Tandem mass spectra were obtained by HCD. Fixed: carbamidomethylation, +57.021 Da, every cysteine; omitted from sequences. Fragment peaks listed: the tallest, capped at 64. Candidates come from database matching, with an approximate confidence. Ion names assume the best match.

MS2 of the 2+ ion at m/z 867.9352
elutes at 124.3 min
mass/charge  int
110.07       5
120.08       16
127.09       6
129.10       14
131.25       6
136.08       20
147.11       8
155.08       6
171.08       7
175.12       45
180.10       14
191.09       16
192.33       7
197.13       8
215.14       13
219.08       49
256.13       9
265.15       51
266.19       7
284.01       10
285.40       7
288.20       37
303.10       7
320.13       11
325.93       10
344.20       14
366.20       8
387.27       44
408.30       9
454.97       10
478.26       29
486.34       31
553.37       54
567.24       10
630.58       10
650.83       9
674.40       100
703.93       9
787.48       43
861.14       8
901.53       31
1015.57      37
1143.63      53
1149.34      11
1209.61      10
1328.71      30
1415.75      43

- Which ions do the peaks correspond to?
  674.40 y(6)+, 1143.63 y(10)+, 219.08 b(2)+, 175.12 y(1)+, 387.27 y(3)+, 787.48 y(7)+, 1415.75 y(13)+, 288.20 y(2)+, 1015.57 y(9)+, 901.53 y(8)+, 486.34 y(4)+, 1328.71 y(12)+, 191.09 a(2)+, 320.13 b(3)+, 256.13 b(3)-CH4SO+, 155.08 b(2)-CH4SO+

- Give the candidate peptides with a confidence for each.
  - M[+15.9949]ATSGQQNNIGMVVIR 0.99